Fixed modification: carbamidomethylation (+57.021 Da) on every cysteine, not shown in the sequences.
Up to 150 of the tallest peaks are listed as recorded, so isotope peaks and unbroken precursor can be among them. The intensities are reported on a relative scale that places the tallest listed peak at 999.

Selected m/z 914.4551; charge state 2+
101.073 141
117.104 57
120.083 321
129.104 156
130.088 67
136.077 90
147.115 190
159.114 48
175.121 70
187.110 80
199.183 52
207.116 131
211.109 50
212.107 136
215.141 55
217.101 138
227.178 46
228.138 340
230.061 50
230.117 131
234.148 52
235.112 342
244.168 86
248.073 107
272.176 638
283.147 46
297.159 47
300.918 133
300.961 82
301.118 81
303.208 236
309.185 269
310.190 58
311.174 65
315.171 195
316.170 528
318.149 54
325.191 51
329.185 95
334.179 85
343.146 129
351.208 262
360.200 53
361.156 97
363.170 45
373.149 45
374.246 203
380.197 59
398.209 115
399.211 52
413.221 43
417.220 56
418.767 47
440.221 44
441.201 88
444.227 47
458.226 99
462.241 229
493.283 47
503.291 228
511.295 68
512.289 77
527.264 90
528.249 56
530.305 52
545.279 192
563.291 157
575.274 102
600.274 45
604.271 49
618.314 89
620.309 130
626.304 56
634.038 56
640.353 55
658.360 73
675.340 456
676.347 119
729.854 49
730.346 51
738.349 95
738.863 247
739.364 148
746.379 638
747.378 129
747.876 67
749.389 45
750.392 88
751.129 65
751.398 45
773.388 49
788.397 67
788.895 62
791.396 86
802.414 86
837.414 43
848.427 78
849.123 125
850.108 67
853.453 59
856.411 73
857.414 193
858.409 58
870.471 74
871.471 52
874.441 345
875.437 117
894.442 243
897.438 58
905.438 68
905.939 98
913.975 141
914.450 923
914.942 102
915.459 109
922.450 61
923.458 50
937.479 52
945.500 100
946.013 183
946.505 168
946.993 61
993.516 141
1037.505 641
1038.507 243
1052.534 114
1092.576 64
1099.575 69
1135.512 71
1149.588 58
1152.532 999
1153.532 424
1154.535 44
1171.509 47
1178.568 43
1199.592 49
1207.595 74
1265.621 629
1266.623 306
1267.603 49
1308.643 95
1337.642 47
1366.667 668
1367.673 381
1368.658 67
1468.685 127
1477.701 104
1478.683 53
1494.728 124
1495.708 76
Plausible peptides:
1. FSVQTLDYQAGDEAGVK: 99%
Precursor error: +14.8 ppm
Matched intensity: 63%
Source protein: Peptide chain release factor 2 (prfB, A0A291BYI4)
Protein positions: 153-169
Observed mass: 1826.896 Da
Order not shown by the fragments: F1-S2, G15-V16
Annotated peaks: 101.073 (imm Q), 120.083 (imm F), 129.104 (y1-H2O), 130.088 (y1-NH3), 136.077 (imm Y), 147.115 (y1), 159.114 (SV-CO internal), 187.110 (SV internal), 207.116 (a2), 212.107 (QT-H2O internal), 215.141 (TL internal), 217.101 (b2-H2O), 228.138 (VQ internal), 230.117 (QT internal), 235.112 (b2), 297.159 (SVQ-H2O internal), 303.208 (y3), 311.174 (VQT-H2O internal), 315.171 (SVQ internal), 316.170 (b3-H2O), 329.185 (VQT internal), 334.179 (b3), 363.170 (YQA internal), 374.246 (y4), 444.227 (b4-H2O), 462.241 (b4), 503.291 (y5), 545.279 (b5-H2O), 563.291 (b5), 618.314 (y6), 658.360 (b6-H2O), 675.340 (y7), 676.347 (y7+i), 738.863 (y14-H2O(2+)), 739.364 (y14-H2O(2+)+i), 746.379 (y8), 747.378 (y8+i), 773.388 (b7-H2O), 788.397 (y15-H2O(2+)), 788.895 (y15-H2O(2+)+i), 791.396 (b7), 857.414 (y9-NH3), 874.441 (y9), 875.437 (y9+i), 905.939 (precursor-NH3(2+)), 914.450 (precursor(2+)), 1037.505 (y10), 1038.507 (y10+i), 1135.512 (y11-NH3), 1152.532 (y11), 1153.532 (y11+i), 1154.535 (y11+2i), 1265.621 (y12), 1266.623 (y12+i), 1366.667 (y13), 1367.673 (y13+i), 1477.701 (y14-NH3), 1494.728 (y14)

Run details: Protein cleavage by trypsin. Acquisition: HCD on Q Exactive HF-X.